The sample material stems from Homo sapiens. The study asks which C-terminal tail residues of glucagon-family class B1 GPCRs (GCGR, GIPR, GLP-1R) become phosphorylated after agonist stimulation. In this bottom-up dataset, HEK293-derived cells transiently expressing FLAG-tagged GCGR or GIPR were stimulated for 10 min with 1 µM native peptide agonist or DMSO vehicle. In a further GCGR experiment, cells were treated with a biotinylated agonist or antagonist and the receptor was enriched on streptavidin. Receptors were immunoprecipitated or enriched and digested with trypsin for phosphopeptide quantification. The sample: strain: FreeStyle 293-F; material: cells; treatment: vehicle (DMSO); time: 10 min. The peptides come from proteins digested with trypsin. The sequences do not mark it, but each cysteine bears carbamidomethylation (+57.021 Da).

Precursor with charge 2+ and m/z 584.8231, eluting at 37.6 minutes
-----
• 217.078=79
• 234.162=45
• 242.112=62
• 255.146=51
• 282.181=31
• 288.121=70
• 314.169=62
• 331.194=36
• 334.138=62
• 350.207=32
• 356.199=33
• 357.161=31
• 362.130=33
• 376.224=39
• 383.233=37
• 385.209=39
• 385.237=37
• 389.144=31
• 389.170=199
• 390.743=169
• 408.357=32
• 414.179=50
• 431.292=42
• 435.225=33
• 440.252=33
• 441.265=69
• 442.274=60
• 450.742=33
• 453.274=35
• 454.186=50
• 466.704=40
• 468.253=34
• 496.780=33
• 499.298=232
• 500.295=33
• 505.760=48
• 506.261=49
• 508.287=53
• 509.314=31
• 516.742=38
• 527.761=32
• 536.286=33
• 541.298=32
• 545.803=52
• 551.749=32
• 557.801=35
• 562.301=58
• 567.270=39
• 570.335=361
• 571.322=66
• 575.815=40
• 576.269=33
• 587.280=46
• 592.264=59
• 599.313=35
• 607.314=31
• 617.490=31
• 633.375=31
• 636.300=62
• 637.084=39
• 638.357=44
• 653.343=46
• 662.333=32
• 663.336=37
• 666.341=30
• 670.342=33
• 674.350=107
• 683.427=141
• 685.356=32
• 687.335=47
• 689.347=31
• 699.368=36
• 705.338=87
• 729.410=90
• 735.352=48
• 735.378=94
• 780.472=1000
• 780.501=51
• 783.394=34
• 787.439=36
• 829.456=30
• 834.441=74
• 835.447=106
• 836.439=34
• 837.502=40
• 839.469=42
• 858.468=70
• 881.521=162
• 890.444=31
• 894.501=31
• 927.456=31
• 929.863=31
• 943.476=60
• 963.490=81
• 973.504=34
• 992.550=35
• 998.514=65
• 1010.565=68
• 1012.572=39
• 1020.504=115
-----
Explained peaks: 255.146 (y2-NH3+), 282.181 (internal PLA), 288.121 (b3+), 389.170 (b4+), 390.743 (y8++), 441.265 (y9++), 442.274 (y4+), 496.780 (y10-H2O++), 499.298 (y5+), 541.298 (y11++), 570.335 (y6+), 575.815 (precursor-H2O++), 599.313 (b6+), 670.342 (b7+), 683.427 (y7+), 780.472 (y8+), 881.521 (y9+), 992.550 (y10-H2O+), 1010.565 (y10+)
Possible sequences:
  SAETPLAGGLPR - firm
Modifications: none
Chemical formula: C50H85N15O17
Intensity explained: 43%
Bonds covered: 8 of 11
From protein: Glucagon receptor (GCGR, P47871)
Measured neutral mass: 1167.632 Da
Specificity: one end was not made by the enzyme
Stretches of unproven order: G9-R12